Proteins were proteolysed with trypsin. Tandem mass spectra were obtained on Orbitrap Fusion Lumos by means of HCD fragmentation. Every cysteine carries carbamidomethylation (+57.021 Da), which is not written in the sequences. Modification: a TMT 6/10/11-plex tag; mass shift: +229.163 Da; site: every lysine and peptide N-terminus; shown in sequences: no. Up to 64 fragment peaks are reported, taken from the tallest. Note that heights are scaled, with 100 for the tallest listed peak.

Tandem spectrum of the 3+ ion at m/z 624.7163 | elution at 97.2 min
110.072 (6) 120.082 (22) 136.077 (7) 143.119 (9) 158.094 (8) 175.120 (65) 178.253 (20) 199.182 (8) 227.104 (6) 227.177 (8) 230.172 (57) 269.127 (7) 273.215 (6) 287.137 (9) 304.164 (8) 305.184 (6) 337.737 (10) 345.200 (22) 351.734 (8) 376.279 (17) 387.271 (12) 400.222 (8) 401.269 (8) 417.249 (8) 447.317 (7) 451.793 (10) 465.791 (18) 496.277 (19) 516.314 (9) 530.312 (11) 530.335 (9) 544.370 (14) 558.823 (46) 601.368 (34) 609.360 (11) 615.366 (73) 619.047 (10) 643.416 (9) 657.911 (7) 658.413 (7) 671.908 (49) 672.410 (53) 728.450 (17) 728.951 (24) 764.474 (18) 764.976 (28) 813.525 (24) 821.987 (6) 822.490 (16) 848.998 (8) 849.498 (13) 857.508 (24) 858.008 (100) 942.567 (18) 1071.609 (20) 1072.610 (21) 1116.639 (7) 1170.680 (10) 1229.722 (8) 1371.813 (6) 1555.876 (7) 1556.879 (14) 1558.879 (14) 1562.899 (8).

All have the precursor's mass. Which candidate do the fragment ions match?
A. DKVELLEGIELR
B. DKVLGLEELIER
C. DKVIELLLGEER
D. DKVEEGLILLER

D fits best. b and y ions that find a matching peak: 14 for A, 13 for B, 9 for C and 21 for D.

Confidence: 0.99
Matched peaks: {"y1-NH3": 158.09, "y1": 175.12, "int LI-CO": 199.18, "int LI": 227.18, "intact tag": 230.17, "y2-NH3": 287.14, "y2": 304.16, "b1": 345.20, "b2²⁺": 351.73, "y3-NH3": 400.22, "b3²⁺": 401.27, "y3": 417.25, "b4²⁺": 465.79, "b5²⁺": 530.31, "y4": 530.34, "b6²⁺": 558.82, "b7²⁺": 615.37, "p-NH3³⁺": 619.05, "y5": 643.42, "b8²⁺": 671.91, "b8²⁺ isotope": 672.41, "b9²⁺": 728.45, "b9²⁺ isotope": 728.95, "y11²⁺": 764.47, "y11²⁺ isotope": 764.98, "y7": 813.53, "y8": 942.57, "y9": 1071.61, "y9 isotope": 1072.61, "b6": 1116.64, "y10": 1170.68, "b7": 1229.72}